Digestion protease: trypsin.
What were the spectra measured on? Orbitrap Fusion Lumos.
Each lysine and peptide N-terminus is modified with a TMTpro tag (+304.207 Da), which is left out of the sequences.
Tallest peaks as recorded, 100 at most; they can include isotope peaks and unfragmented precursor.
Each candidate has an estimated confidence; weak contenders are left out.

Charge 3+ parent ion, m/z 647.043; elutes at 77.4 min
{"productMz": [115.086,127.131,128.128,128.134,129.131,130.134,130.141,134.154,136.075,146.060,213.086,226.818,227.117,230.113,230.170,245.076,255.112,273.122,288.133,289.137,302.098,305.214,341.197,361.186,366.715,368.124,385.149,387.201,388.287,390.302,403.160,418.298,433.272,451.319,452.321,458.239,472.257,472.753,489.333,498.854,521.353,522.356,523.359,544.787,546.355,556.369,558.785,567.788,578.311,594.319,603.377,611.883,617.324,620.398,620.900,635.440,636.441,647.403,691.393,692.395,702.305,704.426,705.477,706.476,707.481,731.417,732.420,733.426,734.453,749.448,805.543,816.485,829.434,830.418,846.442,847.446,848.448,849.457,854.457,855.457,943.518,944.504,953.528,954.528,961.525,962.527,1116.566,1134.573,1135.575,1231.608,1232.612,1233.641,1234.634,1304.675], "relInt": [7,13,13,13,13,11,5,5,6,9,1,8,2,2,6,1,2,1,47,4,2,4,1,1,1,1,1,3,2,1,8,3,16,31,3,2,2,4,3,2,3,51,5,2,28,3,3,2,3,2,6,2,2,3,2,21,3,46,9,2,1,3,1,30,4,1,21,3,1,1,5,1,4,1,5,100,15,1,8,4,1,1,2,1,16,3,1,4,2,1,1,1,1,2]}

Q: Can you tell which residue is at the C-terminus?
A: Residue: lysine (K).

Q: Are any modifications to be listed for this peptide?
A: Yes. Mods: oxidation to kynurenine on W7.

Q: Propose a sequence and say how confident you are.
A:
1. QLGEDPW[Trp->Kynurenin]VAIAK | high

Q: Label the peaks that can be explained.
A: 127.131 reporter, 128.128 reporter, 128.134 reporter, 129.131 reporter, 130.134 reporter, 130.141 reporter, 134.154 reporter, 213.086 DP internal, 245.076 ED internal, 288.133 PW[Trp->Kynurenin] internal, 289.137 PW[Trp->Kynurenin] internal iso1, 302.098 GED internal, 305.214 intact tag, 361.186 W[Trp->Kynurenin]VA internal, 387.201 PW[Trp->Kynurenin]V internal, 403.160 DPW[Trp->Kynurenin] internal, 433.272 b1, 451.319 y1, 452.321 y1 iso1, 458.239 PW[Trp->Kynurenin]VA internal, 522.356 y2, 523.359 y2 iso1, 546.355 b2, 603.377 b3, 635.440 y3, 636.441 y3 iso1, 704.426 a4, 706.476 y4, 707.481 y4 iso1, 732.420 b4, 733.426 b4 iso1, 805.543 y5, 829.434 b5-H2O, 830.418 b5-NH3, 847.446 b5, 848.448 b5 iso1, 849.457 b5 iso2, 944.504 b6, 1116.566 b7-H2O, 1134.573 b7, 1135.575 b7 iso1, 1233.641 b8, 1234.634 b8 iso1, 1304.675 b9